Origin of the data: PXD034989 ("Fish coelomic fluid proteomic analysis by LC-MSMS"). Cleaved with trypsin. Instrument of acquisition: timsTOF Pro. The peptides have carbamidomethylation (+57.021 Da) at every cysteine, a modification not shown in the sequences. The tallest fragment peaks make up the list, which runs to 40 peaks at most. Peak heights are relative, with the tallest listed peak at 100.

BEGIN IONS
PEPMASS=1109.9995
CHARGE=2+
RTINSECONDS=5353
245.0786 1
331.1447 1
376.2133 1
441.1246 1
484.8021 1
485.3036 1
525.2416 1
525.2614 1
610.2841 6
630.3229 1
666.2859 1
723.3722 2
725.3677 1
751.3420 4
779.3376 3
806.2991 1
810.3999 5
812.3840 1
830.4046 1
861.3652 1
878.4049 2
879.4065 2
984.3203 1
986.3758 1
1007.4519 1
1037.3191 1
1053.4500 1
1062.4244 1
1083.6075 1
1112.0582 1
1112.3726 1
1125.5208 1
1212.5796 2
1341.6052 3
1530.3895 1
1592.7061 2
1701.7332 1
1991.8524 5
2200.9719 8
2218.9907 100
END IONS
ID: INLCDYVESWESLSM(ox)TQK - very strong
Mods: oxidation on M15
Formula: C95H147N23O34S2
Theoretical neutral mass: 2217.9922 Da
Precursor error: -3.5 ppm
Share of listed intensity explained: 79%
Bonds covered: 10 of 17
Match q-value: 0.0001
Ions assigned: y3 (376.21), y5 (610.28), y6 (723.37), a6 (751.34), b6 (779.34), y7 (810.40), b7-17 (861.37), b7 (878.40), b8 (1007.45), y17^2 (1053.45), y9 (1125.52), y10 (1212.58), y11 (1341.61), b13-17 (1592.71), y14-17 (1701.73), y16 (1991.85), parent (2218.99)